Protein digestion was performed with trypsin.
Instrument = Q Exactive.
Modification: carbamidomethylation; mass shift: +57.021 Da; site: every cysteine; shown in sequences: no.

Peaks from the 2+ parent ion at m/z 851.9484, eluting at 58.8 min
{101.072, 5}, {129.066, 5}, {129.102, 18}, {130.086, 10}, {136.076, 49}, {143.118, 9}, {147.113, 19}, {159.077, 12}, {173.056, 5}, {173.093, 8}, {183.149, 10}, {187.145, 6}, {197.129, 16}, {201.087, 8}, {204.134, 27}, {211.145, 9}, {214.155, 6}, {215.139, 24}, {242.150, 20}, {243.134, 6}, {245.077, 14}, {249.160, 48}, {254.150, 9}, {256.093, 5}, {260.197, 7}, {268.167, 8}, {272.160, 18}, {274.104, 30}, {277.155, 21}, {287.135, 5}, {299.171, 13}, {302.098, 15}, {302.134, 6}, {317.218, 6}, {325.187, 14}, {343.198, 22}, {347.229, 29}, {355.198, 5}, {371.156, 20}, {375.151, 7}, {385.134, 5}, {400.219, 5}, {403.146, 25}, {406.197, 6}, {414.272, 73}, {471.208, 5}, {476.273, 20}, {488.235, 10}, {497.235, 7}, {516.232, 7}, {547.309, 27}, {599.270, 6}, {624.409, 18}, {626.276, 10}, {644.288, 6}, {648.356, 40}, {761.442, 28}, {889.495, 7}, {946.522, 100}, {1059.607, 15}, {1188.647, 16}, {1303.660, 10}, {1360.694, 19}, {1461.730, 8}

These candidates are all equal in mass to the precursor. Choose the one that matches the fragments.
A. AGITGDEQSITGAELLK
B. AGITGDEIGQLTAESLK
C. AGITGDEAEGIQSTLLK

The answer is AGITGDEIGQLTAESLK, option B.

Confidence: 0.99
Labelled peaks: y1 +K 147.113; y2 +L 260.197; y3 +S 347.229; y4 +E 476.273; y5 +A 547.309; y6 +T 648.356; y7 +L 761.442; y8 +Q 889.495; y9 +G 946.522; y10 +I 1059.607; y11 +E 1188.647; y13 +GD 1360.694; b2 +AG 129.066; b3 +I 242.150; b4 +T 343.198; b5 +G 400.219; b7 +DE 644.288; y1-18 129.102; y1-17 130.086; b4-18 325.187; b6-18 497.235; b7-18 626.276; a2 101.072; a3 214.155; TG internal 159.077; GD internal 173.056; TA internal 173.093; IT-28 internal 187.145; IT-18 internal 197.129; AE internal 201.087; IT internal 215.139; EI internal 243.134; DE internal 245.077; GIT-18 internal 254.150; TGD-18 internal 256.093; GIT internal 272.160; TGD internal 274.104; IGQ internal 299.171; GDE internal 302.098; TAE internal 302.134; TGDE internal 403.146